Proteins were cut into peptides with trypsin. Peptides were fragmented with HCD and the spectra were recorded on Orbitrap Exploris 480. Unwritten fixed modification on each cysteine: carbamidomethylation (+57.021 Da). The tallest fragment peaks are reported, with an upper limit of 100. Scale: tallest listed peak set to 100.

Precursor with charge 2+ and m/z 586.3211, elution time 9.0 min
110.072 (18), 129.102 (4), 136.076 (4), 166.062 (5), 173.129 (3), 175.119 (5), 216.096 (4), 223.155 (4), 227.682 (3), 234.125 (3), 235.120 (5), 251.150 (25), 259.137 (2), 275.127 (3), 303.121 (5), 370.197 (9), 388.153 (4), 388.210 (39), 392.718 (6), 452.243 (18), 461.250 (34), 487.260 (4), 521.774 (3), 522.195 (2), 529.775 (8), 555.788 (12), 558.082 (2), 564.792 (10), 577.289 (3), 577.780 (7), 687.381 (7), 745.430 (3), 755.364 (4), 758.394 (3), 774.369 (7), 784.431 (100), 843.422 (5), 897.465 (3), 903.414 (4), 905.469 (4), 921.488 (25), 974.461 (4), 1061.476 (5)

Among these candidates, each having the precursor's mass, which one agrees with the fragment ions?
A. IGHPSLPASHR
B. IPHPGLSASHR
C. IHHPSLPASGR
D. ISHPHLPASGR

IHHPSLPASGR (C). Matched b and y ions stand at 2 for A, 2 for B, 10 for C and 3 for D.

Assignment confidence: 99%
Peak assignments: 175.119 -> y1, 487.260 -> y5, 687.381 -> y7, 784.431 -> y8, 392.718 -> y8++, 921.488 -> y9, 461.250 -> y9++, 529.775 -> y10++, 251.150 -> b2, 388.210 -> b3, 452.243 -> y9-H2O++, 370.197 -> b3-H2O, 223.155 -> a2, 216.096 -> int. ASG, 235.120 -> int. HP, 275.127 -> int. HH, 110.072 -> imm H